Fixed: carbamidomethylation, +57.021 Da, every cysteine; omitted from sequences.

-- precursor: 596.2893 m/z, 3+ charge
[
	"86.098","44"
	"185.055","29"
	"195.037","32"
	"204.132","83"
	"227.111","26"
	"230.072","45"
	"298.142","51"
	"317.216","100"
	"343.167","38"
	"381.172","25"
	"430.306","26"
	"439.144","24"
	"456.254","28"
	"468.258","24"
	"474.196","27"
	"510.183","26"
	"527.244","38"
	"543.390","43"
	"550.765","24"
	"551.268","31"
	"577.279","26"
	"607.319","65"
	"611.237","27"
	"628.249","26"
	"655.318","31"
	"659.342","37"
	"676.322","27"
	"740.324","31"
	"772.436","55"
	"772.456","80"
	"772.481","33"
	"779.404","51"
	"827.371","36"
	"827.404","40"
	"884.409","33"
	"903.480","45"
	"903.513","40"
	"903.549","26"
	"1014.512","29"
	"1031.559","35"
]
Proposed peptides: {"DNPEATQQMNDLIIGK": "99%"}
Elemental formula: C74H123N21O28S; Monoisotopic mass: 1785.8567 Da; Precursor mass error: -5.9 ppm; Share of listed intensity explained: 47%; Bond coverage: 9 of 15; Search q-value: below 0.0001; From protein: E3 ubiquitin-protein ligase UBR4 (UBR4, Q5T4S7); Taxon: Homo sapiens; Neutral mass: 1785.846 Da
Interpreted peaks: 86.098 (L/I immonium); 204.132 (y2+); 298.142 (internal PEA); 317.216 (y3+); 430.306 (y4+); 439.144 (b4-NH3+); 510.183 (b5-NH3+); 543.390 (y5+); 611.237 (b6-NH3+); 628.249 (b6+); 772.456 (y7+); 779.404 (y14++); 827.404 (y15-H2O++); 903.513 (y8+); 1014.512 (y9-NH3+); 1031.559 (y9+)

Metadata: The analysed material came from Homo sapiens. Sample details: material: induced pluripotent stem cells; strain: 32R1-P32. Digestion of the proteins employed trypsin. The peptides were measured on TripleTOF 5600.